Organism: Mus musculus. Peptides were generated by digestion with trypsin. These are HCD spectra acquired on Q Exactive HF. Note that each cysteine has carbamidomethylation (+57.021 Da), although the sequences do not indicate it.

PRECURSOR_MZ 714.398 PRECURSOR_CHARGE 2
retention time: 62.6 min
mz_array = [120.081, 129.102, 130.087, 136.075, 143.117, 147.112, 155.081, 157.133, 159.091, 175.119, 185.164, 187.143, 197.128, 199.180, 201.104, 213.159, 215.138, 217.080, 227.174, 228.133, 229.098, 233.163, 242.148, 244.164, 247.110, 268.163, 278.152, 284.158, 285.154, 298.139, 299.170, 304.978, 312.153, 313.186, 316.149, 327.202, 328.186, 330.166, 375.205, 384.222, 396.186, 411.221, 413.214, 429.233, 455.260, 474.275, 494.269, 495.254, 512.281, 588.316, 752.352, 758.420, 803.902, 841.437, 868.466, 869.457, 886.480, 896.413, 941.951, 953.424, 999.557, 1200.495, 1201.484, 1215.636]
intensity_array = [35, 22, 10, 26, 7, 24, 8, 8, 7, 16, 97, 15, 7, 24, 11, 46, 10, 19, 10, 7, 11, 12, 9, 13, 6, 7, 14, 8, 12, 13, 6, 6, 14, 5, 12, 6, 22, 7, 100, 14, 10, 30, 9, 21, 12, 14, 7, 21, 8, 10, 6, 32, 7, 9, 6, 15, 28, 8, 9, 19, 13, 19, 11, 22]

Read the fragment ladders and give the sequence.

A neutral mass of 1426.781 Da follows from the precursor at m/z 714.398 with charge 2+.

y series, reading in from the C-terminus, initial value water plus a proton (19.018):
y1 147.112: +128.094 = K
y2 278.152: +131.040 = M
y3 375.205: +97.053 = P
y4 474.275: +99.070 = V
y5 588.316: +114.041 = N
y7 758.420: +170.104 = a gap (could be A + V, or G + L/I, in either order)
y8 886.480: +128.060 = Q
y9 999.557: +113.077 = L/I
y11 1215.636: +216.079 = a gap (could be D + T, or E + S, in either order)
From the last y ion to the intact peptide (MH+): 212.15 = a gap (could be L/I + V, in either order)

b ions read from the N-terminal end; the starting point is a proton (1.007):
b2 213.159: +212.152 = a gap (could be L/I + V, in either order)
b3 328.186: +115.027 = D
b4 429.233: +101.047 = T

So far the sequence reads [gap 212.152]DTLQ[gap 170.104]NVPMK, with masses in place of the unread parts. Each L may be isoleucine.

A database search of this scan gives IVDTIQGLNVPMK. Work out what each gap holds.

Gap 212.152 -> IV (212.152)
Gap 170.104 -> GL (170.106)
The peptide's calculated mass is 1426.785 Da.

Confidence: very high, 99%
Annotated peaks: y(3) (375.205); a(2) (185.164); b(2) (213.159); y(7) (758.420); b(4)-H2O (411.221); y(8) (886.480); y(1) (147.112); b(3) (328.186); y(1)-H2O (129.102); y(11) (1215.636); b(4) (429.233); int(DT) (217.080); y(8)-NH3 (869.457); int(TI-CO) (187.143); int(GLNV) (384.222); y(2) (278.152); y(4) (474.275); int(DTI-H2O) (312.153); int(VDT-H2O) (298.139); y(9) (999.557); int(VDT) (316.149); int(GLN) (285.154); int(PM-CO) (201.104); int(PM) (229.098); y(1)-NH3 (130.087); int(TI) (215.138); y(5) (588.316); int(IQ) (242.148); int(QGLN) (413.214); int(DTI) (330.166); int(VP) (197.128); int(LN) (228.133); int(LNV) (327.202); int(IQG) (299.170)